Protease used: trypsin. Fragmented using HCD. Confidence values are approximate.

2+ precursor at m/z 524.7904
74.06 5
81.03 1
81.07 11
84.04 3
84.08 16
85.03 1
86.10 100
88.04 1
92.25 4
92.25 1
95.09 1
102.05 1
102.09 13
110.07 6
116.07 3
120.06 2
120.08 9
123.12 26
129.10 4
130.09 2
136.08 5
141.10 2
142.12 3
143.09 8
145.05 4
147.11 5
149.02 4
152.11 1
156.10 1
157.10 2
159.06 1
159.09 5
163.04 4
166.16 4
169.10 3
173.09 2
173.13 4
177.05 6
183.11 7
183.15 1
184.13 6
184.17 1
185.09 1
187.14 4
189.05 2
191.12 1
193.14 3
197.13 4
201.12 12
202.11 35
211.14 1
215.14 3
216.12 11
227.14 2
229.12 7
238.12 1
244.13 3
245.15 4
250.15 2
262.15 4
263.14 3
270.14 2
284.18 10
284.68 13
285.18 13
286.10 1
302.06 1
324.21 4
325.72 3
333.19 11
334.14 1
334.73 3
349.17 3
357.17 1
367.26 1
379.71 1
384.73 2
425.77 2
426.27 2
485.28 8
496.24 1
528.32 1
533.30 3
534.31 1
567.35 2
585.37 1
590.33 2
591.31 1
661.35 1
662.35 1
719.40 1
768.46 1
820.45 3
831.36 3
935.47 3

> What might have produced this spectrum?
  IDTSVSLWK (good)

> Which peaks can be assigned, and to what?
y1 = 147.11, y2 = 333.19, y4 = 533.30, y6 = 719.40, y7 = 820.45, y8 = 935.47, b2 = 229.12, y1-18 = 129.10, y1-17 = 130.09, a2 = 201.12, imm T = 74.06, imm K-17 = 84.08, imm L/I = 86.10, imm D = 88.04, imm W = 159.09

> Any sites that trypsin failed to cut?
Count: 0.